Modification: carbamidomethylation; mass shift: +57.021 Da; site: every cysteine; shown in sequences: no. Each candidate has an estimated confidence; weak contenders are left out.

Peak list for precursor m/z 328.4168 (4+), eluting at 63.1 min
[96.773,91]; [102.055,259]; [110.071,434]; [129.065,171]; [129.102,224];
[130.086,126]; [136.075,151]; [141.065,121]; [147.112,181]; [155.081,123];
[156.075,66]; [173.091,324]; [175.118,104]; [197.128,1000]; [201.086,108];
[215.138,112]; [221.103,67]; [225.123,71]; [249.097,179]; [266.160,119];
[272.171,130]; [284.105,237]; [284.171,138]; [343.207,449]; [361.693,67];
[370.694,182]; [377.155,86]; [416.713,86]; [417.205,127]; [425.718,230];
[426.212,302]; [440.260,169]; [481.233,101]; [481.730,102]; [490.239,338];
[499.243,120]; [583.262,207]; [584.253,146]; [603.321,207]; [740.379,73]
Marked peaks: 147.112: y1 +K, 284.171: y2 +H, 440.260: y4 +GV, 603.321: y5 +Y, 740.379: y6 +H, 370.694: y6++, 499.243: y8++ +EQ, 129.102: y1-H2O, 130.086: y1-NH3, 266.160: y2-H2O, 426.212: y7-NH3++, 490.239: y8-H2O++, 225.123: b2-H2O, 102.055: a1, 215.138: a2, 110.071: immonium H, 136.075: immonium Y
Putative peptide: ELAEQHYGVHK (0.99)

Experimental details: Conditions of this sample: organism: Synechococcus; treatment: cyanophage infection. Cleavage enzyme: trypsin. Peptides were fragmented with HCD and the spectra were recorded on Q Exactive.